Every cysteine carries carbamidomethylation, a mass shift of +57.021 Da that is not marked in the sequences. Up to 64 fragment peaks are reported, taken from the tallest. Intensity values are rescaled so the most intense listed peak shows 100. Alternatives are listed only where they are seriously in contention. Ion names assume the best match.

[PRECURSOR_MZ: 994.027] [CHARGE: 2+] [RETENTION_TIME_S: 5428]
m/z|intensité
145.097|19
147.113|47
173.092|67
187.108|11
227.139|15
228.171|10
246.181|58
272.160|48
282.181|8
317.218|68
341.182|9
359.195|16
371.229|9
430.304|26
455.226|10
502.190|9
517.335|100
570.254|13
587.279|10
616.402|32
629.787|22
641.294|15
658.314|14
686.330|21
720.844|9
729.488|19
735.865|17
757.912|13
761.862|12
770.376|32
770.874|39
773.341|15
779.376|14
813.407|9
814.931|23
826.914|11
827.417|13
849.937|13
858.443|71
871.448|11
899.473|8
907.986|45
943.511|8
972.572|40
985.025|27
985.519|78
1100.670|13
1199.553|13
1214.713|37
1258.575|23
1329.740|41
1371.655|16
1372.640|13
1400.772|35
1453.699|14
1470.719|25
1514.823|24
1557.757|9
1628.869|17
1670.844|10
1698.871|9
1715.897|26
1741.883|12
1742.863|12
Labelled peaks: 147.11 [y1+ +K] | 246.18 [y2+ +V] | 317.22 [y3+ +A] | 430.30 [y4+ +L] | 517.34 [y5+ +S] | 616.40 [y6+ +V] | 729.49 [y7+ +L] | 972.57 [y9+ +NE] | 1100.67 [y10+ +K] | 1214.71 [y11+ +N] | 1329.74 [y12+ +D] | 1400.77 [y13+ +A] | 1514.82 [y14+ +N] | 757.91 [y14++] | 1628.87 [y15+ +N] | 814.93 [y15++] | 1715.90 [y16+ +S] | 858.44 [y16++] | 907.99 [y17++ +V] | 943.51 [y18++ +A] | 173.09 [b2+ +TA] | 272.16 [b3+ +V] | 359.20 [b4+ +S] | 587.28 [b6+ +NN] | 658.31 [b7+ +A] | 773.34 [b8+ +D] | 1258.58 [b12+] | 629.79 [b12++] | 1371.66 [b13+ +L] | 686.33 [b13++] | 1470.72 [b14+ +V] | 735.87 [b14++] | 1557.76 [b15+ +S] | 779.38 [b15++] | 1670.84 [b16+ +L] | 1741.88 [b17+ +A] | 871.45 [b17++] | 228.17 [y2-H2O+] | 1698.87 [y16-NH3+] | 849.94 [y16-NH3++] | 899.47 [y17-NH3++] | 341.18 [b4-H2O+] | 455.23 [b5-H2O+] | 570.25 [b6-NH3+] | 641.29 [b7-NH3+] | 1453.70 [b14-NH3+] | 770.38 [b15-H2O++] | 770.87 [b15-NH3++] | 826.91 [b16-H2O++] | 827.42 [b16-NH3++] | 145.10 [a2+] | 985.03 [prec-H2O++] | 985.52 [prec-NH3++] | 187.11 [VS internal] | 371.23 [VSLA internal]
Call: TAVSNNADNKNELVSLAVK
Match confidence: 0.99
Runners-up: none
PTMs: none | Chemical formula: C83H143N25O31 | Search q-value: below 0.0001 | Protein: Small ribosomal subunit protein bS20 (rpsT, Q99TR3) | Position in protein: 37-55 | Organism: Staphylococcus aureus | Precursor neutral mass: 1986.039 Da

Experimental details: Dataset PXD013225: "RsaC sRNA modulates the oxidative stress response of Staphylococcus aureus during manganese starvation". Sample origin: Staphylococcus aureus. The sample: material: cytoplasmic proteins; method: label-free nanoLC-MS/MS. Enzymatic digestion was performed using trypsin.